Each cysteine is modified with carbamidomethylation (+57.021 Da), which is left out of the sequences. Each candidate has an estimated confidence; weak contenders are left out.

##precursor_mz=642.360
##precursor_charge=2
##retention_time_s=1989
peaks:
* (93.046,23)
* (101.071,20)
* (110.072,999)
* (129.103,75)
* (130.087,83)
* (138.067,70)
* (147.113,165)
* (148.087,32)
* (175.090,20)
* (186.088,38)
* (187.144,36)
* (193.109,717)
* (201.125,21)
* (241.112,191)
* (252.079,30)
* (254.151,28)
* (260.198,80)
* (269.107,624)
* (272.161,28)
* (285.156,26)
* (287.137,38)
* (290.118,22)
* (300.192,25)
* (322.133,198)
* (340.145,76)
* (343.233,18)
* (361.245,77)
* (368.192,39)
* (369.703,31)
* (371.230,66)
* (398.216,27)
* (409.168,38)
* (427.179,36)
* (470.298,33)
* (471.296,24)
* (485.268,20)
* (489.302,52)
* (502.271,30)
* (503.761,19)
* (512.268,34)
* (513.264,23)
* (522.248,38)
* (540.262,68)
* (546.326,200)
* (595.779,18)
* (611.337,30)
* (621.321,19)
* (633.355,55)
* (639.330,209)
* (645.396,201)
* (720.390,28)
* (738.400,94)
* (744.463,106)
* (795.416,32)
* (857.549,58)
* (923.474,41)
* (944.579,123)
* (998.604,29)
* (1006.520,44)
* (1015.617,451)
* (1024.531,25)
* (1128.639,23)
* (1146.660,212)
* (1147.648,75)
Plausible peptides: {"HMASLVVGQTIK": 0.99}
Elemental formula: C56H98N16O16S
Theoretical neutral mass: 1282.7067 Da
Share of listed intensity explained: 81%
Cleavages seen: 11 of 11
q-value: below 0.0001
From protein: NADH-cytochrome b5 reductase (FUG_LOCUS245042, A0A2H3FXS3)
Species: Gibberella zeae
Observed mass: 1282.705 Da
Stretches of unproven order: none
Assignments:
y1	147.113
y2	260.198
y3	361.245
y4	489.302
y5	546.326
y6	645.396
y7	744.463
y8	857.549
y9	944.579
y10	1015.617
y11	1146.660
b2	269.107
b3	340.145
b4	427.179
b5	540.262
b6	639.330
b7	738.400
b7 2+	369.703
b8	795.416
b8 2+	398.216
b9	923.474
b10	1024.531
y1-H2O	129.103
y1-NH3	130.087
y3-H2O	343.233
y4-H2O	471.296
y11-H2O	1128.639
b3-H2O	322.133
b4-H2O	409.168
b5-H2O	522.248
b6-H2O	621.321
b7-H2O	720.390
b10-H2O	1006.520
b10-H2O 2+	503.761
a2	241.112
a5	512.268
a6	611.337
parent-H2O 2+	633.355
GQ internal	186.088
SL internal	201.125
ASL-H2O internal	254.151
ASL internal	272.161
VGQ internal	285.156
GQT internal	287.137
MAS internal	290.118
SLV internal	300.192
ASLV internal	371.230
imm. Q	101.071
imm. H	110.072

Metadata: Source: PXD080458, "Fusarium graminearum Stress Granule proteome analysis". The sample was taken from Fusarium graminearum. The study characterises heat shock-induced stress granule-like structures in the wheat pathogen Fusarium graminearum, using purification followed by RNA-seq and proteomics. Proteins in the stress granule-enriched fraction were compared with whole-cell lysate under heat shock to find putative stress granule components, such as the mRNA export factor FgYra1. Sample conditions: extract: stress granule-enriched fraction. Proteins were proteolysed with trypsin. The experiment used Q Exactive as its mass spectrometer.